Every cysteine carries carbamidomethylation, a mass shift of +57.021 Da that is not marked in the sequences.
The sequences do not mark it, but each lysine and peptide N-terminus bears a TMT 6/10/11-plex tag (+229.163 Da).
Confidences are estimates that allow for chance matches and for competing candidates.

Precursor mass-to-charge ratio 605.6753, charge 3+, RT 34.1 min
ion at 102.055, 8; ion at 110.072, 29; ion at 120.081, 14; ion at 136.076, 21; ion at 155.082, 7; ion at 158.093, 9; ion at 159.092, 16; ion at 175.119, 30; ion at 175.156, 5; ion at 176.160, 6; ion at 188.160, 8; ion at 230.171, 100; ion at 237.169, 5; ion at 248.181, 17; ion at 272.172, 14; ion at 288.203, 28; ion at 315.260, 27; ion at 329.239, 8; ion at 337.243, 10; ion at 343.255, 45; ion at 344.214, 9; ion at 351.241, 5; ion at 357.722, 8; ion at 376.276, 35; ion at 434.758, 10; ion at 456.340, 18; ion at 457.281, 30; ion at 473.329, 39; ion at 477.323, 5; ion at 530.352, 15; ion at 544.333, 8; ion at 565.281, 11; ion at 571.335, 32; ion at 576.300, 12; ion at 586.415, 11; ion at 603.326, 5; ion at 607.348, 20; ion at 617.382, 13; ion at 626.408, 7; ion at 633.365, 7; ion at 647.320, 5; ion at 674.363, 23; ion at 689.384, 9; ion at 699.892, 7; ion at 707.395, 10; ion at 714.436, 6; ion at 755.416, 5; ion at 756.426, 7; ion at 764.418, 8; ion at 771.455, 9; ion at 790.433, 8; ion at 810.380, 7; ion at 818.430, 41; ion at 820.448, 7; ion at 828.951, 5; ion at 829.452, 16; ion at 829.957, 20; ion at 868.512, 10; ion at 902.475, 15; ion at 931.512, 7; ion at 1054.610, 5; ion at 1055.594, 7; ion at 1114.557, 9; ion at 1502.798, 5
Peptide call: VSCLEIP(ox)GPSGPK
Certainty: 0.65
Could also be: anything else (0.35)
Annotation:
- immonium E, 102.06
- cleaved tag, 230.17
- y2++, 237.17
- b1, 329.24
- y5++, 357.72
- y1, 376.28
- y2, 473.33
- y3, 530.35
- b3, 576.30
- y4, 617.38
- b4, 689.38
- y5, 714.44
- y6, 771.46
- a5, 790.43
- b5, 818.43
- b6, 931.51

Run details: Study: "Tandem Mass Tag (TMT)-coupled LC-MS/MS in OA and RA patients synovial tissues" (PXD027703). Sample species: Homo sapiens. Experimental condition: run type: fraction series; material: synovial tissue; mixed groups: rheumatoid arthritis pools and osteoarthritis pools; extract: high pH reversed-phase peptide fraction. The peptides come from proteins digested with trypsin. Mass spectrometer: Q Exactive. Fragmentation method: HCD.